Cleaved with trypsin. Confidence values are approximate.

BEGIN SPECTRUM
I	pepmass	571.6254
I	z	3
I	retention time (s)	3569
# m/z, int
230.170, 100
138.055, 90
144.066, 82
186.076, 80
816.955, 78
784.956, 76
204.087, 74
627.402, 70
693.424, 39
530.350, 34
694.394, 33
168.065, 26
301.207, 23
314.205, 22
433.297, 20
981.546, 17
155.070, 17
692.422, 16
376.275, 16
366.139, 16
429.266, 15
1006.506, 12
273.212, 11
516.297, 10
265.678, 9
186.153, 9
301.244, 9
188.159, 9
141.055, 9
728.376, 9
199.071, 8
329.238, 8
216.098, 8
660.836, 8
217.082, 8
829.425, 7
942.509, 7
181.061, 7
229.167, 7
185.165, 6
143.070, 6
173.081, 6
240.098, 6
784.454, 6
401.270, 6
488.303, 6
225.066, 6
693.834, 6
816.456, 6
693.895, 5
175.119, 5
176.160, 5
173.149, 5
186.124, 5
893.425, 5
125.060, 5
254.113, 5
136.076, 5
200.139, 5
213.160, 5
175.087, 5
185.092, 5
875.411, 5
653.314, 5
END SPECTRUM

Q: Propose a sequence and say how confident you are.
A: [+229.1629]-AQSM[+15.9949]ET[+79.9663]LPPGK[+229.1629]
Certainty: 85%
Other possibilities: [+229.1629]-AQS[+79.9663]M[+15.9949]ETLPPGK[+229.1629] (5%)
The peaks do not settle the modification site.

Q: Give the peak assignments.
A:
  230.170 whole tag
  265.678 y3(2+)
  273.212 a1
  301.207 b1
  314.205 y4(2+)
  376.275 y1
  401.270 a2
  429.266 b2
  433.297 y2
  488.303 a3
  516.297 b3
  530.350 y3
  627.402 y4
  728.376 b5-CH4SO
  875.411 b6-H3PO4

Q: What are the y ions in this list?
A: y1, y2, y3 and y4.

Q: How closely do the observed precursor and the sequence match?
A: Theoretical m/z 571.6280; mass error -4.5 ppm.

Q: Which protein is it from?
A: Polypeptide N-acetylgalactosaminyltransferase 2 (GALNT2, Q10471), residues 65 to 75.

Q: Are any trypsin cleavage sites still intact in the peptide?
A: None.